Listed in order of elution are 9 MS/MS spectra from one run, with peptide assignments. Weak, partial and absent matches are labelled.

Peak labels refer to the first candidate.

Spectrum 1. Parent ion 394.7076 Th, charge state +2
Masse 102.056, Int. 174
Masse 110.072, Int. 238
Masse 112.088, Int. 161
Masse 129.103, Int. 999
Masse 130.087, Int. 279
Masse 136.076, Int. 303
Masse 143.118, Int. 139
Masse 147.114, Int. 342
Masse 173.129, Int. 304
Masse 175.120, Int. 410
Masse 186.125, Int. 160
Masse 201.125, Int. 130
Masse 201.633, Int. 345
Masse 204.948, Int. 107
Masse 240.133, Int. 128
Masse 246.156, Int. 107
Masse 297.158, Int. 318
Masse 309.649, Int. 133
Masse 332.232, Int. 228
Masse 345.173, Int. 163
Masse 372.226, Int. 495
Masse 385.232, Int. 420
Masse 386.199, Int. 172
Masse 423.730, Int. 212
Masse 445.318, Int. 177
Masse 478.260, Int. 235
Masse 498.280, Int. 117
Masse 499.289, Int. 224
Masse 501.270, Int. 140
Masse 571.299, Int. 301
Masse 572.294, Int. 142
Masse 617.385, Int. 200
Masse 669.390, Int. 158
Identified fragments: no ion series assigned
Ranking: unknown

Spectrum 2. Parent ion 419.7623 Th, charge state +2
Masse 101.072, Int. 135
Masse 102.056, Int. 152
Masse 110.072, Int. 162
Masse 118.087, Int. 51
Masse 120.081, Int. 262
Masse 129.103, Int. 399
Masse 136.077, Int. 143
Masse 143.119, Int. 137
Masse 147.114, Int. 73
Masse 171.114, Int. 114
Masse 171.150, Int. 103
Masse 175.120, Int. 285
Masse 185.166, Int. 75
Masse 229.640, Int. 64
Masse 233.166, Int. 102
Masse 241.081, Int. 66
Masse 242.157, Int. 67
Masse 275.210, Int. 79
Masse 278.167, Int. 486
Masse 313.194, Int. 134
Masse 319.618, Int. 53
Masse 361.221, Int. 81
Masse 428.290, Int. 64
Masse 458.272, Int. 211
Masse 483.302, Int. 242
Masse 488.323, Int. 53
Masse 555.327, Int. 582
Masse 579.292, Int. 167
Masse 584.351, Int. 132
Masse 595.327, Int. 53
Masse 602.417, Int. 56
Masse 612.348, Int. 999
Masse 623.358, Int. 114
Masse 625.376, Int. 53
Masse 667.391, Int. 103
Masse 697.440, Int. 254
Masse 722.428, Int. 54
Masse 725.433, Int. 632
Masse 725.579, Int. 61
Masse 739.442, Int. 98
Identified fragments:
y1	175.120
y3	361.221
y4	458.272
y4++	229.640
y5	555.327
y5++	278.167
y7	725.433
b2	171.114
a2	143.119
Ranking:
  LGLPPVSR (confidence 95%)

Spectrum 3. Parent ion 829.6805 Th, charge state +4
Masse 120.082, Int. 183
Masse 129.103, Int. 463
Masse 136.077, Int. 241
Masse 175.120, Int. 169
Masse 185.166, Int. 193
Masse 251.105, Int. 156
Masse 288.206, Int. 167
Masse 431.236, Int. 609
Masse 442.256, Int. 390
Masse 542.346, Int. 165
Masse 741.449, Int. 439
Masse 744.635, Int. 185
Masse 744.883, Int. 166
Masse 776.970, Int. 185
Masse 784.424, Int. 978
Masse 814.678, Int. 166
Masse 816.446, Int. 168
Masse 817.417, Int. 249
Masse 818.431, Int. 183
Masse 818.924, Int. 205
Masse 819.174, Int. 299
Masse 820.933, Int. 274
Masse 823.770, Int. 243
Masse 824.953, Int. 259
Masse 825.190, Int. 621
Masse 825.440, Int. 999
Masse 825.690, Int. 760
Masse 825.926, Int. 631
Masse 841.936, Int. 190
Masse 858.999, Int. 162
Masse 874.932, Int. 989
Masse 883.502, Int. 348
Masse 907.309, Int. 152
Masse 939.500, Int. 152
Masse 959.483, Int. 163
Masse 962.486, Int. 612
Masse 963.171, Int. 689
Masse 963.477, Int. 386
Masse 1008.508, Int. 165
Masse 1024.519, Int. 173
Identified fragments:
y1	175.120
y4	431.236
y14++	784.424
y15++	841.936
b14++	817.417
b15++	874.932
b18++	1008.508
b25+++	962.486
a2	185.166
imm(Y)	136.077
Ranking:
  LVEGRLDRETVYSDDPVAVARLWEDQGAR (confidence 60%)

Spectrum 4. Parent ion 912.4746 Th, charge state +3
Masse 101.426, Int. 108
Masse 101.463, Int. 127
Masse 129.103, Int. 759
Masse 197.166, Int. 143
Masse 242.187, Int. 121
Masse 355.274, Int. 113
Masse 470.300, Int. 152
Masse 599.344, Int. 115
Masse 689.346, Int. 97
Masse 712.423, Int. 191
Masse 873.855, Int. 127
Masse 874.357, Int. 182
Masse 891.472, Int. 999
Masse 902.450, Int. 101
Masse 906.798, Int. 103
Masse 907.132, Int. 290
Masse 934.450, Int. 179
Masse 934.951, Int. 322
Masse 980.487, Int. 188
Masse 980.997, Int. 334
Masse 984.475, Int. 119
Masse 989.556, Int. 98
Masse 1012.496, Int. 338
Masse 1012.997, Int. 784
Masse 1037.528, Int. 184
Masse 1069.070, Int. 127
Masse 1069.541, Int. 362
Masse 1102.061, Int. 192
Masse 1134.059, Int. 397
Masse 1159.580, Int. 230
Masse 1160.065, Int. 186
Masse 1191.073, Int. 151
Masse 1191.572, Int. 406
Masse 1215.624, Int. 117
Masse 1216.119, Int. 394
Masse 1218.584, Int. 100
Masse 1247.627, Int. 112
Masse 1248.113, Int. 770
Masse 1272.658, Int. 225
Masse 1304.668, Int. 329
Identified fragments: no ion series assigned
Ranking: unidentified

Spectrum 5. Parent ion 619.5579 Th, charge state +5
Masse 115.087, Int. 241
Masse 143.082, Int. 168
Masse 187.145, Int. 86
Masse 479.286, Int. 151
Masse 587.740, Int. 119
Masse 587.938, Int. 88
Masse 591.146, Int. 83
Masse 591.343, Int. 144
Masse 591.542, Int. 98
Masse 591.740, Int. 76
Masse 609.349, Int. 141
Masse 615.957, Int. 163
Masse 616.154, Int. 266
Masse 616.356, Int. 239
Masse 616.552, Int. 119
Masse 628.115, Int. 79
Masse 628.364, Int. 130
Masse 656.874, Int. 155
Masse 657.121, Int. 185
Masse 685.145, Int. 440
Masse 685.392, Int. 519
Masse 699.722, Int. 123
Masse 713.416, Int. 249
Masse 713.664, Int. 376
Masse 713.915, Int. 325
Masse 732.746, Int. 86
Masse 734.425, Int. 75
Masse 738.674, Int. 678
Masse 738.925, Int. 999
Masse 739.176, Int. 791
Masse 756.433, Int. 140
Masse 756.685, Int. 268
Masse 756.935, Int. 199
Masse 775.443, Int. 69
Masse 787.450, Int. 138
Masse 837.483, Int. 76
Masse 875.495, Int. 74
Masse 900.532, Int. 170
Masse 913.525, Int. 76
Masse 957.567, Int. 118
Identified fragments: no ion series assigned
Ranking: unassigned

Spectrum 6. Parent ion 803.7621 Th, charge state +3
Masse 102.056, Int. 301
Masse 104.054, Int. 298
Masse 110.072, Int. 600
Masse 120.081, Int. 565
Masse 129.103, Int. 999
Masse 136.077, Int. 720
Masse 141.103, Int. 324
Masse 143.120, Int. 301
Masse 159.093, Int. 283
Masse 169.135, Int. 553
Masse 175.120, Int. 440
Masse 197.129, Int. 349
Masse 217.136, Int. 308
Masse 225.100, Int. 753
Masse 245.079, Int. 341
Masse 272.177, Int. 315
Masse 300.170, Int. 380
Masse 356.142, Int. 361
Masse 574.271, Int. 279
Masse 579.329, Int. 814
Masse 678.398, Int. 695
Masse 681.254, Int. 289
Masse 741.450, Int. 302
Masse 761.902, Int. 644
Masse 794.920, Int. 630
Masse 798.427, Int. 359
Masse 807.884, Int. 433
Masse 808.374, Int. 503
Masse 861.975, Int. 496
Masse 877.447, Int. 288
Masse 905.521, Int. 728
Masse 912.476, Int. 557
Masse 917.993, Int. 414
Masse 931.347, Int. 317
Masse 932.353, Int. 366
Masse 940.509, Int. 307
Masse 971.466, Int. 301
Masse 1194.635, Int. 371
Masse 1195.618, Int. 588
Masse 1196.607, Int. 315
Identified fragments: no ion series assigned
Ranking: no reliable match

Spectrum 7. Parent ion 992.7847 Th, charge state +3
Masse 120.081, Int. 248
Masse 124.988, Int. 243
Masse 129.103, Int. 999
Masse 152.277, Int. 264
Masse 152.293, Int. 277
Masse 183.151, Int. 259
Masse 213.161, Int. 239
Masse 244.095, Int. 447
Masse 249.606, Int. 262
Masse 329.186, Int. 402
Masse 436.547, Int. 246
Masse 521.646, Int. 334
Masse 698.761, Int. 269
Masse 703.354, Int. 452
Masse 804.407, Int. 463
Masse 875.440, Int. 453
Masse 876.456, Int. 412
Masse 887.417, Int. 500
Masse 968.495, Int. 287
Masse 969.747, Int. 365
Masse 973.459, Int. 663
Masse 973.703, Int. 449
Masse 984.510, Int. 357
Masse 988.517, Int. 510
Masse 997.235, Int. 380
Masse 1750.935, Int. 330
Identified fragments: no ion series assigned
Ranking: no confident match

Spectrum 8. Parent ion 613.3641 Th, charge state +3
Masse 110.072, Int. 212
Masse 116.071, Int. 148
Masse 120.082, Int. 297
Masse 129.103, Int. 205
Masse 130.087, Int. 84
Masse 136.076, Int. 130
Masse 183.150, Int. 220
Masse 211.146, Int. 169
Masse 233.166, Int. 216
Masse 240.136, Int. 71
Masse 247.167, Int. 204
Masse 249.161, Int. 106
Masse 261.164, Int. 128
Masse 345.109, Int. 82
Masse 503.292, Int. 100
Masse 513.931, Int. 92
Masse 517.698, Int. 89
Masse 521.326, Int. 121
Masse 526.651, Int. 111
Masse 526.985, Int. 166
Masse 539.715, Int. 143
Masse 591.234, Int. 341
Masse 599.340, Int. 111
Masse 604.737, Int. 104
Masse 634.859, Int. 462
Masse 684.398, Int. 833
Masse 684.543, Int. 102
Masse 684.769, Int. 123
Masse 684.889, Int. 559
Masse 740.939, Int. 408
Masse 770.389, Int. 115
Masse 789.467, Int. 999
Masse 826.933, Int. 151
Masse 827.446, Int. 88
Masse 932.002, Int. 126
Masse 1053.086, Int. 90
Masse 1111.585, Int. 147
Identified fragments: no ion series assigned
Ranking: none found

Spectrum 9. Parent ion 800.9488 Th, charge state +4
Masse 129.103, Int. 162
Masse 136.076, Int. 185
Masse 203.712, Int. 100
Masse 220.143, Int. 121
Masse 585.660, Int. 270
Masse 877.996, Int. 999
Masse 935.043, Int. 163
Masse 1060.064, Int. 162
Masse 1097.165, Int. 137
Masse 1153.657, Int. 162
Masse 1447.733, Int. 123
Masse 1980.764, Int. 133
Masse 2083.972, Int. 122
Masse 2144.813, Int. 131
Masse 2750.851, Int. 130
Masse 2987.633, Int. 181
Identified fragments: no ion series assigned
Ranking: unknown

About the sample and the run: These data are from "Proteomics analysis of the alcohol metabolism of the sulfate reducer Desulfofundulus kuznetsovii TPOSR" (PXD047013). Biological source: Desulfofundulus sp. TPOSR. The sample: strain: TPOSR (DSM 110707); genome: GCF_011393055.1; material: cells; treatment: lactate (20 mM) as electron donor; time: mid-exponential phase. The proteins had been digested by trypsin. Tandem mass spectra were obtained on Orbitrap Exploris 480 by means of HCD fragmentation.